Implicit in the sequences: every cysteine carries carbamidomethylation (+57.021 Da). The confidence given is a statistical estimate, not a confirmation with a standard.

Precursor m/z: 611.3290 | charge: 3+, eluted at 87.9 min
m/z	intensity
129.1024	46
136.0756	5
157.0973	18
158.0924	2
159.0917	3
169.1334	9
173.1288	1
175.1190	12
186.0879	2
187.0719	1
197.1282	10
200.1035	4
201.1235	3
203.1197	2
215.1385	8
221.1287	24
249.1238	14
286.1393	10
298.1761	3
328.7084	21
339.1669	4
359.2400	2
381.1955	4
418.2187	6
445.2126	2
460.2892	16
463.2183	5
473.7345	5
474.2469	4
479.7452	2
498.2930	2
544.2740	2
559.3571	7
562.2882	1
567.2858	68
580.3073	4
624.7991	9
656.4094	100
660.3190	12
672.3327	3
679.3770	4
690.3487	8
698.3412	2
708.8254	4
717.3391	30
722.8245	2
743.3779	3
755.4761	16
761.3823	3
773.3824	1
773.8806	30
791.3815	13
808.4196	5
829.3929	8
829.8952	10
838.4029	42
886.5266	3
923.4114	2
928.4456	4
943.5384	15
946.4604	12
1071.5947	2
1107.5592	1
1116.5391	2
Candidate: TFVDVGAAQGMVPVTIAR
Reliability: firm
Runners-up: -
PTMs: none | Elemental formula: C81H134N22O24S | Calculated mass: 1830.9662 Da | Precursor mass error: -0.6 ppm | Intensity explained: 56% | Bond coverage: 13 of 17 | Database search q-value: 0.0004 | Precursor neutral mass: 1830.965 Da
Explained peaks:
129.1024	46	int. VG-CO
136.0756	5	?
157.0973	18	int. VG
158.0924	2	y_1-NH3
159.0917	3	?
169.1334	9	int. VP-CO
173.1288	1	int. VT-CO
175.1190	12	y_1
186.0879	2	int. QG
187.0719	1	?
197.1282	10	int. VP
200.1035	4	int. AQ
201.1235	3	int. VT
203.1197	2	?
215.1385	8	int. TI
221.1287	24	a_2
249.1238	14	b_2
286.1393	10	?
298.1761	3	int. PVT
328.7084	21	y_6²⁺
339.1669	4	?
359.2400	2	y_3
381.1955	4	?
418.2187	6	?
445.2126	2	b_4-H2O
460.2892	16	y_4
463.2183	5	b_4
473.7345	5	?
474.2469	4	?
479.7452	2	?
498.2930	2	?
544.2740	2	b_5-H2O
559.3571	7	y_5
562.2882	1	b_5
567.2858	68	?
580.3073	4	?
624.7991	9	?
656.4094	100	y_6
660.3190	12	?
672.3327	3	b_7-H2O
679.3770	4	?
690.3487	8	b_7
698.3412	2	?
708.8254	4	?
717.3391	30	?
722.8245	2	?
743.3779	3	b_8-H2O
755.4761	16	y_7
761.3823	3	b_8
773.3824	1	?
773.8806	30	?
791.3815	13	?
808.4196	5	?
829.3929	8	?
829.8952	10	?
838.4029	42	?
886.5266	3	y_8
923.4114	2	?
928.4456	4	b_10-H2O
943.5384	15	y_9
946.4604	12	b_10
1071.5947	2	y_10
1107.5592	1	?
1116.5391	2	?

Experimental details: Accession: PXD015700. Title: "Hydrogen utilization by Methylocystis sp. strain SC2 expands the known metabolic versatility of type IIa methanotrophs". Material from Methylocystis hydrogenophila was analysed. Conditions of this sample: strain: SC2; material: cells. Protein digestion was performed with trypsin. Run on Q Exactive.